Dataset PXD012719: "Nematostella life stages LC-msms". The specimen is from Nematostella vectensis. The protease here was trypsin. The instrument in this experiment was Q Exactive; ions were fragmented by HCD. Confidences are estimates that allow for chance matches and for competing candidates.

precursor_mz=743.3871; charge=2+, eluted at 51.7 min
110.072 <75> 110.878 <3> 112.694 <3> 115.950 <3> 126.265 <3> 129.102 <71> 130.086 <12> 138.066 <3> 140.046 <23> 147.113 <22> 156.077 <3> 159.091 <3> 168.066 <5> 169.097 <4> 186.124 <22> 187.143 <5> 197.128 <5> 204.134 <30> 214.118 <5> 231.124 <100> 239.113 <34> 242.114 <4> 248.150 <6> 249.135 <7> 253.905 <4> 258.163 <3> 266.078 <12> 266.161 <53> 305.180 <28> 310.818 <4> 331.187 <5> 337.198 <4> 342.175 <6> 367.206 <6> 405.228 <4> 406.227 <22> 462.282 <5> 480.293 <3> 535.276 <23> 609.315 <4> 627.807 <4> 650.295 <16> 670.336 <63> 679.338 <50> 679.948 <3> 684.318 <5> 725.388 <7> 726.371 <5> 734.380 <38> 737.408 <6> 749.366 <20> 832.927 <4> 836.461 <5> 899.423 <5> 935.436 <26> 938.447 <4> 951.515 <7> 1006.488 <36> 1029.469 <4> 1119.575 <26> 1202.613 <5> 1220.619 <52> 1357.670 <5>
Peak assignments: [(147.113, "y(1)"), (204.134, "y(2)"), (305.180, "y(3)"), (406.227, "y(4)"), (535.276, "y(5)"), (650.295, "y(6)"), (749.366, "y(7)"), (935.436, "y(8)"), (1006.488, "y(9)"), (1119.575, "y(10)"), (1220.619, "y(11)"), (1357.670, "y(12)"), (679.338, "y(12)²⁺"), (266.161, "b(2)"), (367.206, "b(3)"), (480.293, "b(4)"), (737.408, "b(6)"), (836.461, "b(7)"), (951.515, "b(8)"), (670.336, "b(12)²⁺"), (129.102, "y(1)-H2O"), (130.086, "y(1)-NH3"), (186.124, "y(2)-H2O"), (1202.613, "y(11)-H2O"), (248.150, "b(2)-H2O"), (249.135, "b(2)-NH3"), (462.282, "b(4)-H2O"), (734.380, "precursor-H2O²⁺"), (239.113, "internal HT"), (110.072, "imm. H"), (159.091, "imm. W")]
Sequence: KHTLAWVDETTGK
Match confidence: 0.99
Chemical formula: C66H104N18O21
Theoretical neutral mass: 1484.7623 Da
Cleavages seen: 12 of 12
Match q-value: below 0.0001
Source protein: succinate dehydrogenase (NEMVEDRAFT_v1g113343, A7SCJ3)
Position in protein: 605-617
Order not shown by the fragments: none